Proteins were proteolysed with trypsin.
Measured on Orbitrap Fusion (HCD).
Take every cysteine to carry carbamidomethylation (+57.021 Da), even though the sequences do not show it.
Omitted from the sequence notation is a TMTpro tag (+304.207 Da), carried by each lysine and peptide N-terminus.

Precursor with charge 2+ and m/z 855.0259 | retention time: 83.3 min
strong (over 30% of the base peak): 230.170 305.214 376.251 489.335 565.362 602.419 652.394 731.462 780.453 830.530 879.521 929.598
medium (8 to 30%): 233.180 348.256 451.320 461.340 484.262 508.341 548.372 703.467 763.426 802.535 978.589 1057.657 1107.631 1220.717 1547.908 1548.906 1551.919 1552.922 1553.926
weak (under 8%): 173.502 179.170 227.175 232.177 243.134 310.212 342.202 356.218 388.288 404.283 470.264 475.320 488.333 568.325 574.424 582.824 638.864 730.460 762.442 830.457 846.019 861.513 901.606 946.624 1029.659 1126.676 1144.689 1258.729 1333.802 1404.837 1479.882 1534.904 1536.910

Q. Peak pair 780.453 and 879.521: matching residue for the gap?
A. Between the peaks lies a gap of 99.068, matching valine (V), for which the residue mass is 99.068.

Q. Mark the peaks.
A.
451.320	y1
508.341	y2
565.362	y3
652.394	y4
780.453	y5
879.521	y6
978.589	y7
1107.631	y8
1220.717	y9
1333.802	y10
376.251	b1
489.335	b2
602.419	b3
731.462	b4
830.530	b5
929.598	b6
1057.657	b7
1144.689	b8
1258.729	b10
762.442	y5-H2O
763.426	y5-NH3
861.513	y6-H2O
1126.676	b8-H2O
348.256	a1
461.340	a2
574.424	a3
703.467	a4
802.535	a5
901.606	a6
1029.659	a7
846.019	parent-H2O^2
227.175	int. LL
243.134	int. LE
342.202	int. LEV
356.218	int. LLE
305.214	whole tag

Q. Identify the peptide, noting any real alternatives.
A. ALLEVVQSGGK (confidence 0.99)

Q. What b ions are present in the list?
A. b1, b2, b3, b4, b5, b6, b7, b8 and b10.

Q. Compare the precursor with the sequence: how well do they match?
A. Error in ppm: -0.4 (calculated m/z 855.0263).

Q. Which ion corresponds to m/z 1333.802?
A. The ion at m/z 1333.802 is y10, corresponding to the last 10 residues (LLEVVQSGGK), charge 1+.

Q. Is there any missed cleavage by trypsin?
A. Count: 0.